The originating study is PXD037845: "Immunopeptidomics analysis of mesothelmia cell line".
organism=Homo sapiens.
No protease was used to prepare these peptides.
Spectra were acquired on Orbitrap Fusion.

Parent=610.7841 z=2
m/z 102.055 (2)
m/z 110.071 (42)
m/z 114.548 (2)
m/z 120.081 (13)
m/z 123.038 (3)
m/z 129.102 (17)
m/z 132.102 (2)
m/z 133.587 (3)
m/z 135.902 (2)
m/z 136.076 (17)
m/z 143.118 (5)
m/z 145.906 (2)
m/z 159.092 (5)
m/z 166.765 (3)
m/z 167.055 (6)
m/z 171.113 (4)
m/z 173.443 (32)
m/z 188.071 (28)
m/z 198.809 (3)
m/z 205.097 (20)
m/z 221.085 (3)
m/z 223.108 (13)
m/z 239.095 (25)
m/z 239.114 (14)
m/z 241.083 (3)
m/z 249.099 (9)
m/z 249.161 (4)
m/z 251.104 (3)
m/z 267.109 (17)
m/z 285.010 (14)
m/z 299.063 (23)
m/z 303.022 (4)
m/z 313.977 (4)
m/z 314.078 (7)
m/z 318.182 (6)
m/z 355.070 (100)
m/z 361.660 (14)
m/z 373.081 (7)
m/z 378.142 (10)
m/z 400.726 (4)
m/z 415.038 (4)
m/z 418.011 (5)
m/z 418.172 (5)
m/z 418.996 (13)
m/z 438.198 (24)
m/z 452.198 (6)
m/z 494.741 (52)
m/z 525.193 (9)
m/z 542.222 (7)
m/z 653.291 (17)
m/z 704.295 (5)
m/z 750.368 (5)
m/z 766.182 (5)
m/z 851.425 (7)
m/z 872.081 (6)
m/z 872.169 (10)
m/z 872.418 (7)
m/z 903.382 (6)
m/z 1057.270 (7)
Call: HEEEKSYLW
Probability correct: 0.99
Mods: none | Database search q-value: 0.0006 | From protein: E3 ubiquitin-protein ligase TRIM38 (TRIM38, O00635) | Position in protein: 191-199 | Species: Homo sapiens | Stretches of unproven order: H1-E2, S6-Y7
Peak identities:
m/z 102.055 (2) (immonium E)
m/z 110.071 (42) (immonium H)
m/z 114.548 (2) (?)
m/z 120.081 (13) (?)
m/z 123.038 (3) (?)
m/z 129.102 (17) (?)
m/z 132.102 (2) (?)
m/z 133.587 (3) (?)
m/z 135.902 (2) (?)
m/z 136.076 (17) (immonium Y)
m/z 143.118 (5) (?)
m/z 145.906 (2) (?)
m/z 159.092 (5) (immonium W)
m/z 166.765 (3) (?)
m/z 167.055 (6) (?)
m/z 171.113 (4) (?)
m/z 173.443 (32) (?)
m/z 188.071 (28) (?)
m/z 198.809 (3) (?)
m/z 205.097 (20) (y1+)
m/z 221.085 (3) (?)
m/z 223.108 (13) (?)
m/z 239.095 (25) (?)
m/z 239.114 (14) (a2+)
m/z 241.083 (3) (?)
m/z 249.099 (9) (b2-H2O+)
m/z 249.161 (4) (?)
m/z 251.104 (3) (?)
m/z 267.109 (17) (b2+)
m/z 285.010 (14) (?)
m/z 299.063 (23) (?)
m/z 303.022 (4) (?)
m/z 313.977 (4) (?)
m/z 314.078 (7) (?)
m/z 318.182 (6) (y2+)
m/z 355.070 (100) (?)
m/z 361.660 (14) (b6-H2O++)
m/z 373.081 (7) (?)
m/z 378.142 (10) (b3-H2O+)
m/z 400.726 (4) (?)
m/z 415.038 (4) (?)
m/z 418.011 (5) (?)
m/z 418.172 (5) (?)
m/z 418.996 (13) (?)
m/z 438.198 (24) (?)
m/z 452.198 (6) (b7++)
m/z 494.741 (52) (?)
m/z 525.193 (9) (b4+)
m/z 542.222 (7) (?)
m/z 653.291 (17) (b5+)
m/z 704.295 (5) (?)
m/z 750.368 (5) (?)
m/z 766.182 (5) (?)
m/z 851.425 (7) (?)
m/z 872.081 (6) (?)
m/z 872.169 (10) (?)
m/z 872.418 (7) (?)
m/z 903.382 (6) (b7+)
m/z 1057.270 (7) (?)